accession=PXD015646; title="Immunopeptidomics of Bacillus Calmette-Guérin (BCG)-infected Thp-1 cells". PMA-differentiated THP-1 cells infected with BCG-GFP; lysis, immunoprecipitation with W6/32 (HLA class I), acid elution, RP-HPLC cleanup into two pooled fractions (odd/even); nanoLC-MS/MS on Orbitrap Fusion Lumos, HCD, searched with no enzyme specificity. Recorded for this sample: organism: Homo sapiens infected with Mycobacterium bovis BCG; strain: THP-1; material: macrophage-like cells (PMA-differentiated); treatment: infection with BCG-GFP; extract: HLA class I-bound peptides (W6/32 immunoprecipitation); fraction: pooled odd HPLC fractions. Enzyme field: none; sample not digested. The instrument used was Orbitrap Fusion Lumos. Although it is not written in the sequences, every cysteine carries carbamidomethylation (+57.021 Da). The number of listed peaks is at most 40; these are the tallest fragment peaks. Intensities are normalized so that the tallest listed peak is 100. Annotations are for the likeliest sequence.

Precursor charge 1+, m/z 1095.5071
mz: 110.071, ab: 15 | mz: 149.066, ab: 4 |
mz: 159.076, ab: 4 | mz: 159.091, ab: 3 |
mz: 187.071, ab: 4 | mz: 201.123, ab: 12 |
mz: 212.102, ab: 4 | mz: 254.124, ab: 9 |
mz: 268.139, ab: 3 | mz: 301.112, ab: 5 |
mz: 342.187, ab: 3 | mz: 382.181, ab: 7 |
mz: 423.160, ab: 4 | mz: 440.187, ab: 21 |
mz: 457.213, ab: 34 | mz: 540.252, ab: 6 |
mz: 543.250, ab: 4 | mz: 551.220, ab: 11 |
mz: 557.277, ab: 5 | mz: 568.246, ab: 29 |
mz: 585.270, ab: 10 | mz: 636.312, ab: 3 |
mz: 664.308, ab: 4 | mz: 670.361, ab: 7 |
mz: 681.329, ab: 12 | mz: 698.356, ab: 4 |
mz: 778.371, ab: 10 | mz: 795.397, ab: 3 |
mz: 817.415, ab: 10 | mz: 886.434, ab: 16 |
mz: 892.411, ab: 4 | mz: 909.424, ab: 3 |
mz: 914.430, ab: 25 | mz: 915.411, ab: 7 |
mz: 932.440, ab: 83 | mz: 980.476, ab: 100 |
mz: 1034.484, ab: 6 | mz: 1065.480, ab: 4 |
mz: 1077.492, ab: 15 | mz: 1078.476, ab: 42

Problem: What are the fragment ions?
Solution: y6 at 795.397, y8 at 980.476, b2 at 187.071, b3 at 301.112, b4 at 457.213, b5 at 585.270, b6 at 698.356, b8 at 914.430, y6-NH3 at 778.371, y7-NH3 at 892.411, b4-NH3 at 440.187, b5-NH3 at 568.246, b6-NH3 at 681.329, a2 at 159.076, a5 at 557.277, a6 at 670.361, a8 at 886.434, parent-H2O at 1077.492, parent-NH3 at 1078.476, internal IS at 201.123, internal ANR at 342.187

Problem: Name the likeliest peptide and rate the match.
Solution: DANRQISEY
Conf.: 99%